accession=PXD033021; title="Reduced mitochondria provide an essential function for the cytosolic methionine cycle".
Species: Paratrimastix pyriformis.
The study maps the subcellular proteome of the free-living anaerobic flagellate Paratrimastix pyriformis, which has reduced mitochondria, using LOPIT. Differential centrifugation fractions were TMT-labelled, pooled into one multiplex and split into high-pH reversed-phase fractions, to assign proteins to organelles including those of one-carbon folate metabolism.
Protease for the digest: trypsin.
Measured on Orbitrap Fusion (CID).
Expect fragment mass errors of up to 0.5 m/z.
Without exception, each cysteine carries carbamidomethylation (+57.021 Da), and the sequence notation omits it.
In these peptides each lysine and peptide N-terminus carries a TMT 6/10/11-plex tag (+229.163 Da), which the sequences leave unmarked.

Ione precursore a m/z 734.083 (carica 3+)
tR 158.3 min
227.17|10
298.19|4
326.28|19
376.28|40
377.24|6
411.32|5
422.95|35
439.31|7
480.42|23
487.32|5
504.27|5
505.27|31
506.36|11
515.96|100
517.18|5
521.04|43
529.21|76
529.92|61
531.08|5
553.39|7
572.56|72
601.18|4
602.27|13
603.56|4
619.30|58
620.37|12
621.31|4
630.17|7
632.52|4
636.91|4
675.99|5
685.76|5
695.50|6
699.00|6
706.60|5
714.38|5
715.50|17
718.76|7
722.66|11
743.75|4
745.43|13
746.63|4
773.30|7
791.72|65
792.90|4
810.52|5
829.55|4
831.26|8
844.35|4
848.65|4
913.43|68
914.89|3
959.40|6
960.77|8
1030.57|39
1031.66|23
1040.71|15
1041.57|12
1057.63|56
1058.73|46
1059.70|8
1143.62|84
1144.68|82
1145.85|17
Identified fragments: 376.28: y1, 377.24: y1 isotope, 422.95: b5^2, 480.42: b6^2, 487.32: y2-H2O, 505.27: y2, 506.36: y2 isotope, 515.96: b7^2, 529.21: y7^2, 572.56: b8^2, 602.27: y3-NH3, 619.30: y3, 620.37: y3 isotope, 714.38: y4-H2O, 715.50: y4-NH3, 745.43: b4, 791.72: b12^2, 844.35: b5, 848.65: b13^2, 913.43: b14^2, 959.40: b6, 1030.57: b7, 1031.66: b7 isotope, 1057.63: y7, 1058.73: y7 isotope, 1143.62: b8
Sequence: LCELVDALPEVINEK - almost certain, 99%
Modifications: only the fixed ones
Intensity explained: 68%
From protein: E3 ubiquitin-protein ligase (PAPYR_5673, A0ABQ8UGX6)
Organism: Paratrimastix pyriformis
Stretches of unproven order: L1-L4, P9-I12